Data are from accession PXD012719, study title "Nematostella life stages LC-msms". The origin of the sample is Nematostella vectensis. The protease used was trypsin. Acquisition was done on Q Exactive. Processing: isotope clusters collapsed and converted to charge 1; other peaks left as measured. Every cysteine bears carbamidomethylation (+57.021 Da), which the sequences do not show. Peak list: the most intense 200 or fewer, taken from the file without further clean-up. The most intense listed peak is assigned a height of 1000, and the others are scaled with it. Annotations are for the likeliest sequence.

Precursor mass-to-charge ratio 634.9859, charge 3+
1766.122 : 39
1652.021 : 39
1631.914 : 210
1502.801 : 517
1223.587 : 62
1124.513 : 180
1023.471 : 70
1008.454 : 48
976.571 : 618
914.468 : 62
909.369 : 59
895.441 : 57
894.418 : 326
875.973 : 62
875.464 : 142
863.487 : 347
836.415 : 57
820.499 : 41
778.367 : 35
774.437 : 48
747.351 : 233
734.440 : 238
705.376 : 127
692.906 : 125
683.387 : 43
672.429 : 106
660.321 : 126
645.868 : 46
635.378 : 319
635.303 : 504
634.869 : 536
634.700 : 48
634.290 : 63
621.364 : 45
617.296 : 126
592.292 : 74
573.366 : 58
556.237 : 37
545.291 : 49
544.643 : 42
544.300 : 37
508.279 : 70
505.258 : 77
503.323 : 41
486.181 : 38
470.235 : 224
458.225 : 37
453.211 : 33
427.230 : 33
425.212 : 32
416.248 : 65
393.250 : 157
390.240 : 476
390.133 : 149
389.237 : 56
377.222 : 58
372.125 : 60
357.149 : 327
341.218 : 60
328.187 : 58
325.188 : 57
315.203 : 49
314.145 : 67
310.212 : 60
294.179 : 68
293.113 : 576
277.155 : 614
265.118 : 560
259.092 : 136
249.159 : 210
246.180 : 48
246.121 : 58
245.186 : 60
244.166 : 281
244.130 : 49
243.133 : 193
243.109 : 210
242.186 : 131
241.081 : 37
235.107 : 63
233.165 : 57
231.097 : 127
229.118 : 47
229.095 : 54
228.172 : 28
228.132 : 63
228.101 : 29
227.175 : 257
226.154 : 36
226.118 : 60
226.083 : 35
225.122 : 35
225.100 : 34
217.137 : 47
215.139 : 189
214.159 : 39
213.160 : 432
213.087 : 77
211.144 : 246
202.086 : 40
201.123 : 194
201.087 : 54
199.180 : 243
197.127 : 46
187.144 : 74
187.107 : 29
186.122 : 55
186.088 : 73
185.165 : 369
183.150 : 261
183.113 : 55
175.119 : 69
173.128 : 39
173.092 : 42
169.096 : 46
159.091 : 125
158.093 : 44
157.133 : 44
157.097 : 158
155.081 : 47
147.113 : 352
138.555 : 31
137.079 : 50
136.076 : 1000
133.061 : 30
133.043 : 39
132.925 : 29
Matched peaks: 147.113 y1, 244.166 y2, 315.203 y3, 416.248 y4, 545.291 y5, 660.321 y6, 747.351 y7, 894.418 y8, 1023.471 y9, 1124.513 y10, 1223.587 y11, 229.095 b2, 357.149 b3, 470.235 b4, 226.154 y2-H2O, 453.211 b4-NH3
Best hit: [Carbamyl]-ANQLPLVTEFSDETAPK
Chance of being right: 90%
Modifications: carbamylation on the N-terminus; Calculated monoisotopic mass: 1901.9371 Da; Intensity explained: 14%; Protein: Protein disulfide-isomerase (NEMVEDRAFT_v1g118540, A7SHH5); Organism: Nematostella vectensis; Observed mass: 1901.936 Da